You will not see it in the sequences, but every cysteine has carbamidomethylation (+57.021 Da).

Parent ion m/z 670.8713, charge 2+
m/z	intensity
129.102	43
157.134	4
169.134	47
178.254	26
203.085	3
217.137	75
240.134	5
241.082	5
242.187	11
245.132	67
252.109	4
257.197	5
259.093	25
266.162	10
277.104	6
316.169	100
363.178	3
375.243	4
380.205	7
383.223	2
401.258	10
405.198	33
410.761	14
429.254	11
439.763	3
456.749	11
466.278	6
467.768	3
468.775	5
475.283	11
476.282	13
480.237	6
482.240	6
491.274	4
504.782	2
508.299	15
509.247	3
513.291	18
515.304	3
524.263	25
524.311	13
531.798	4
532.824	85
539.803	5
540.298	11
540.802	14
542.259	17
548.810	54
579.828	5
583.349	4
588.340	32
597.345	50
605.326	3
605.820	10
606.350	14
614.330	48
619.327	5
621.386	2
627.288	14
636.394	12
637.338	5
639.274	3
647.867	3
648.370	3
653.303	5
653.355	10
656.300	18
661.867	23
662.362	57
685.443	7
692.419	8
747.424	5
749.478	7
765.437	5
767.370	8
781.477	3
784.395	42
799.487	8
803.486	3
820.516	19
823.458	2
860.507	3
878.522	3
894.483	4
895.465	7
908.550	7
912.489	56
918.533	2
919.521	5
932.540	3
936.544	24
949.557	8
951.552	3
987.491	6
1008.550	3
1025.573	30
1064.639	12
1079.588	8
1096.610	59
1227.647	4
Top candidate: LMALKKNHKEE
Certainty: confident, 99%
Mods: none
Formula: C58H101N17O17S
Calculated monoisotopic mass: 1339.7282 Da
Precursor error: -0.1 ppm
Matched intensity: 74%
Bond coverage: 10 of 10
From protein: Keratin, type I cytoskeletal 9 (KRT9, P35527)
Taxon: Homo sapiens
Neutral mass: 1339.728 Da
Fragment annotation: 203.085 [MA internal], 217.137 [a2], 242.187 [LK internal], 245.132 [b2], 252.109 [NH internal], 257.197 [KK internal], 259.093 [y2-H2O], 266.162 [HK internal], 277.104 [y2], 316.169 [b3], 380.205 [KNH internal], 401.258 [a4], 405.198 [y3], 429.254 [b4], 456.749 [y7²⁺], 468.775 [b8²⁺], 504.782 [y8-NH3²⁺], 508.299 [KKNH internal], 509.247 [NHKE internal], 513.291 [y8²⁺], 524.311 [b9-NH3²⁺], 532.824 [b9²⁺], 539.803 [y9-H2O²⁺], 540.298 [y9-NH3²⁺], 540.802 [y9-NH3²⁺ 13C], 542.259 [y4], 548.810 [y9²⁺], 588.340 [b10-H2O²⁺], 597.345 [b10²⁺], 605.326 [y10-H2O²⁺], 605.820 [y10-NH3²⁺], 614.330 [y10²⁺], 639.274 [y5-NH3], 656.300 [y5], 661.867 [prec-H2O²⁺], 662.362 [prec-NH3²⁺], 685.443 [b6], 767.370 [y6-NH3], 781.477 [b7-H2O], 784.395 [y6], 799.487 [b7], 894.483 [y7-H2O], 895.465 [y7-NH3], 908.550 [a8], 912.489 [y7], 918.533 [b8-H2O], 919.521 [b8-NH3], 936.544 [b8], 1008.550 [y8-NH3], 1025.573 [y8], 1064.639 [b9], 1079.588 [y9-NH3], 1096.610 [y9], 1227.647 [y10]

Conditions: Derived from Homo sapiens. The protease used was Glu-C. Spectra were acquired by HCD fragmentation; the instrument was Orbitrap Fusion Lumos.